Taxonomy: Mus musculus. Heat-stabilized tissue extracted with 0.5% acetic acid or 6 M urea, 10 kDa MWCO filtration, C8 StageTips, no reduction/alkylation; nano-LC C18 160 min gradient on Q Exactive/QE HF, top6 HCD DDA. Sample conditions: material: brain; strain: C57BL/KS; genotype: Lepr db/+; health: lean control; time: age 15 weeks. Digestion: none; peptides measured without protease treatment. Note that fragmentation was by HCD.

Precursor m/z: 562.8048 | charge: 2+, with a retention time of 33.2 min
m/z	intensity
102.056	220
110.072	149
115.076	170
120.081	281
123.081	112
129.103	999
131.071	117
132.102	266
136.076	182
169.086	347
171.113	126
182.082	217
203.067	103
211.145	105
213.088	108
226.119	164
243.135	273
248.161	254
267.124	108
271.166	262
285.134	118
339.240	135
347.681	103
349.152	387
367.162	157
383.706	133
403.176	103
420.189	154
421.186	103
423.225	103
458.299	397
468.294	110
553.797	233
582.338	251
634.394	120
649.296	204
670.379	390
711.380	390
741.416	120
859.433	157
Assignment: QGPTAPDPLKT (0.90)
Explained intensity: 28%
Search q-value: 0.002
Observed mass: 1123.595 Da
Ion assignments:
| m/z | ion |
|---|---|
| 102.056 | y1-H2O |
| 248.161 | y2 |
| 339.240 | int. PLK |
| 367.162 | b4-NH3 |
| 423.225 | int. PDPL |
| 458.299 | y4 |
| 553.797 | precursor-H2O++ |
| 649.296 | b7-H2O |
| 670.379 | y6 |
| 741.416 | y7 |
| 859.433 | b9-H2O |